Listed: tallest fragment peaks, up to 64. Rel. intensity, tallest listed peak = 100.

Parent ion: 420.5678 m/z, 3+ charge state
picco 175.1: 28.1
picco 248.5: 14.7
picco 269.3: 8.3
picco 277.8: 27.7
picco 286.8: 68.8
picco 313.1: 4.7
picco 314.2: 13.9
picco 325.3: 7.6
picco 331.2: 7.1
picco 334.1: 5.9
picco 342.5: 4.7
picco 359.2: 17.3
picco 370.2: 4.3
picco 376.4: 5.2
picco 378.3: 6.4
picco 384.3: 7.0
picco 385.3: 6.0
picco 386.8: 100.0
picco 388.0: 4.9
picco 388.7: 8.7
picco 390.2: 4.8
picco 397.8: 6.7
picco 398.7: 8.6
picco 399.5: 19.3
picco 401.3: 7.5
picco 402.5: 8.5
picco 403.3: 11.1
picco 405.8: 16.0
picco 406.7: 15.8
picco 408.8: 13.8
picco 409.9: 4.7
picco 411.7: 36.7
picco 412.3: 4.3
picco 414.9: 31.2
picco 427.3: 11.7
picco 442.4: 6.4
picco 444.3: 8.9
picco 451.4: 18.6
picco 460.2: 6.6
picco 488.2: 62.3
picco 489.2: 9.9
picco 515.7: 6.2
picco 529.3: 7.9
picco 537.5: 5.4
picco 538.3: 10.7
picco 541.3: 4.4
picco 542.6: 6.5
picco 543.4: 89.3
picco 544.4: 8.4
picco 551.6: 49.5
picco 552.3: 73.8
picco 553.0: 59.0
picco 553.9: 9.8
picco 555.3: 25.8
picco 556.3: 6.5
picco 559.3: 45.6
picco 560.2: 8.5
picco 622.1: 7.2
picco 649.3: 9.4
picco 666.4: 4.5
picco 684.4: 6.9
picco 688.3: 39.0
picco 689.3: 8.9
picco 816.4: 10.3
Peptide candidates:
1. [+229.1629]-EEAEQIRR 0.99
Modifications: a TMT 6/10/11-plex tag on the N-terminus; Chemical formula: C49[13C]4H91N16[15N]O18; Error: -1.3 ppm; Bond coverage: 6 of 7; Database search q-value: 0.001; Protein's organism: Mus musculus; Observed mass: 1258.682 Da
Ion assignments: 386.8: y6++ | 543.4: b7++ | 286.8: y4++ | 488.2: b2 | 559.3: b3 | 688.3: b4 | 414.9: p-H2O+++ | 175.1: y1 | 555.3: y4-NH3 | 451.4: y7++ | 359.2: b1 | 314.2: y2-NH3 | 408.8: b5++ | 427.3: y3-NH3 | 816.4: b5 | 489.2: b2 isotope | 444.3: y3 | 689.3: b4 isotope | 560.2: b3 isotope | 684.4: y5-NH3 | 460.2: a2 | 556.3: y4-NH3 isotope | 541.3: b3-H2O

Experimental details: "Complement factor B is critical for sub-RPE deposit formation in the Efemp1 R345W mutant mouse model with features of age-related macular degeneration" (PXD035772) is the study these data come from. The sample under study is from Mus musculus. The protease here was trypsin. Fragmentation by CID; spectra measured on Orbitrap Fusion Lumos. MS2 resolution: low (0.5 m/z tolerance).